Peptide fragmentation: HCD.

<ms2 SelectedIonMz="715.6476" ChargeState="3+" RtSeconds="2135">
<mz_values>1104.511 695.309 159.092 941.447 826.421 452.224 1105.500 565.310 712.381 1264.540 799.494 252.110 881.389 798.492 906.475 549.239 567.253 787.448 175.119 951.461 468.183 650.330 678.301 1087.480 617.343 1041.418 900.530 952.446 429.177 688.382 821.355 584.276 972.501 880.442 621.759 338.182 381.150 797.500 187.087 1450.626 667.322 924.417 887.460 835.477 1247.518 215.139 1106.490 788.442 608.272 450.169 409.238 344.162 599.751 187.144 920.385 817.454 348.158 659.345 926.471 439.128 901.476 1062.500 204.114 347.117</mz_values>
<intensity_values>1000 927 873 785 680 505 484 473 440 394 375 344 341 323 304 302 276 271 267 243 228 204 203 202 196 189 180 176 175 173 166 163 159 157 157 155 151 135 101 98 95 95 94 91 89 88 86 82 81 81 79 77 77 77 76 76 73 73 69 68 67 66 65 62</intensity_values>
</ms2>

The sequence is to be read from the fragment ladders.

For the precursor at m/z 715.6476 in charge state 3+, the neutral mass is 2143.921 Da.

y series read C-terminus first; origin at water plus a proton (19.018):
y1 175.119: +156.101 = R
y2 338.182: +163.063 = Y
y3 452.224: +114.042 = N
y4 565.310: +113.086 = L/I
y5 712.381: +147.071 = F
y6 826.421: +114.040 = N
y7 941.447: +115.026 = D
y8 1104.511: +163.064 = Y
y9 1264.540: +160.029 = C(+57.02)
y10 1450.626: +186.086 = W
Gap from the last y ion to MH+: 694.30 = a stretch that the mass alone does not identify

The b ladder begins at 1.007 (a proton) and is read from the N-terminus:
b2 252.110: +251.103 = maybe H + N; order not shown
b3 381.150: +129.040 = E
b4 468.183: +87.033 = S
b5 567.253: +99.070 = V
b6 695.309: +128.056 = Q
b7 881.389: +186.080 = W
b8 1041.418: +160.029 = C(+57.02)

Reading, N- to C-terminus: <gap 251.103>ESVQWC(+57.02)YDNFLNYR (unresolved stretches are given as masses). Leu and Ile weigh the same, so both are written L.

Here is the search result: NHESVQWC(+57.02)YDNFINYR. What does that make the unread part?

- NH: calculated 251.102, observed 251.103
Whole peptide: calculated 2143.917 Da, measured 2143.921.

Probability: 99%
Peak labels:
y1: 175.119
y2: 338.182
y3: 452.224
y4: 565.310
y5: 712.381
y6: 826.421
y7: 941.447
y8: 1104.511
y9: 1264.540
y10: 1450.626
b2: 252.110
b3: 381.150
b4: 468.183
b5: 567.253
b6: 695.309
b6²⁺: 348.158
b7: 881.389
b8: 1041.418
y7-NH3: 924.417
y8-NH3: 1087.480
y9-NH3: 1247.518
b4-H2O: 450.169
b5-H2O: 549.239
internal WC(+57.02): 347.117
internal C(+57.02)YD: 439.128
Imm-W: 159.092